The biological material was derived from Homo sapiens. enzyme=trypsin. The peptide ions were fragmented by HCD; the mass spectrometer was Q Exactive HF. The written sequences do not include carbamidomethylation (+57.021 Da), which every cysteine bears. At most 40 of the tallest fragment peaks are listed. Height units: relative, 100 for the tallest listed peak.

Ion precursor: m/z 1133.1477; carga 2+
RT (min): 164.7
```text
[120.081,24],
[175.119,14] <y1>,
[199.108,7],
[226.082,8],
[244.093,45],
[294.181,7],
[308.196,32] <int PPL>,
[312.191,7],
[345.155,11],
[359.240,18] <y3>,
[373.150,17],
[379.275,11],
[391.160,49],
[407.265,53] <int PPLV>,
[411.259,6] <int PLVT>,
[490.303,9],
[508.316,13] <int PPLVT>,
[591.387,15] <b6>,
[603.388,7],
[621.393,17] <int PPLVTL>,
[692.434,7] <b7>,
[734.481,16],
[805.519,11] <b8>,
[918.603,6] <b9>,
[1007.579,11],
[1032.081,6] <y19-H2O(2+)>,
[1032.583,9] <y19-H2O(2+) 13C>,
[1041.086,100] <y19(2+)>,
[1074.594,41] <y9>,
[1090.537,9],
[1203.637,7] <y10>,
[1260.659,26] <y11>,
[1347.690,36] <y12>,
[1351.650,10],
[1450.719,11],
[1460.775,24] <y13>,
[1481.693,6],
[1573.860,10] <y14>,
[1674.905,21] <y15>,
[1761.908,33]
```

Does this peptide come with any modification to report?
Modifications to report: none.

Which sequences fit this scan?
LAPPLVTLLSGEPEVQYVALR - almost certain

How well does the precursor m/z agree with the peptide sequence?
With a calculated m/z of 1133.1463, the error comes to +1.2 ppm.

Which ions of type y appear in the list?
y1, y3, y9, y10, y11, y12, y13, y14, y15 and y19.

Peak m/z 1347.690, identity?
The identity of the m/z 1347.690 peak is y12: the last 12 residues (SGEPEVQYVALR), charge 1+.